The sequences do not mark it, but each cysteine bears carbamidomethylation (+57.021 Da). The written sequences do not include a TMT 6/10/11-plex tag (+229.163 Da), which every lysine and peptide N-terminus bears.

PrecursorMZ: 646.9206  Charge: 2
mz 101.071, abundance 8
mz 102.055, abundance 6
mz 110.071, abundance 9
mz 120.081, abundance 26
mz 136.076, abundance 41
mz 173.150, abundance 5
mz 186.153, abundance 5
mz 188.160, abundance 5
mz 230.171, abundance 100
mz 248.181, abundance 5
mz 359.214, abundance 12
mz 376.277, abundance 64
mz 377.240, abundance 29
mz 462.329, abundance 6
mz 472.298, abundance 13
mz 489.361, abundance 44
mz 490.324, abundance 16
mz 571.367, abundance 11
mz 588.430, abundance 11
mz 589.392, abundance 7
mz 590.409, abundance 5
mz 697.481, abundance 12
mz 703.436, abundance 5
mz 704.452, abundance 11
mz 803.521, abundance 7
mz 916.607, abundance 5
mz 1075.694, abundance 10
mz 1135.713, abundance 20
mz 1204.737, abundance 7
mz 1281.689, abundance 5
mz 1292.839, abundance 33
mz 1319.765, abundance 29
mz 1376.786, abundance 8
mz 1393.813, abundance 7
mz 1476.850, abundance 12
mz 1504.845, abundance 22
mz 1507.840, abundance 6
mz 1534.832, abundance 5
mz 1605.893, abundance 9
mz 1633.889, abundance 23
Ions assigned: 376.277 is y1, 489.361 is y2, 590.409 is y3, 704.452 is y4, 803.521 is y5, 916.607 is y6, 377.240 is b1, 490.324 is b2, 589.392 is b3, 703.436 is b4, 462.329 is a2, 1292.839 is precursor, 120.081 is Imm-F, 230.171 is cleaved tag
Top candidate: FIVNTLK (very likely, 85%) / FLVNTLK (long shot, 10%)
PTMs: only the fixed ones
Calculated mass: 1291.8270 Da
Precursor neutral mass: 1291.827 Da

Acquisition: In terms of species, the sample is from Homo sapiens. Sample conditions: strain: iPSC line with NKX2-1 GFP and SFTPC tdTomato reporters; material: iPSC-derived alveolar epithelial type 2 cells; genotype: doxycycline-inducible KRAS G12D in AAVS1; extract: whole proteome; tmt mix: doxycycline vs vehicle. Proteins were digested with trypsin. Source instrument: Q Exactive HF-X. Note that fragments of known charge are reported as if singly charged.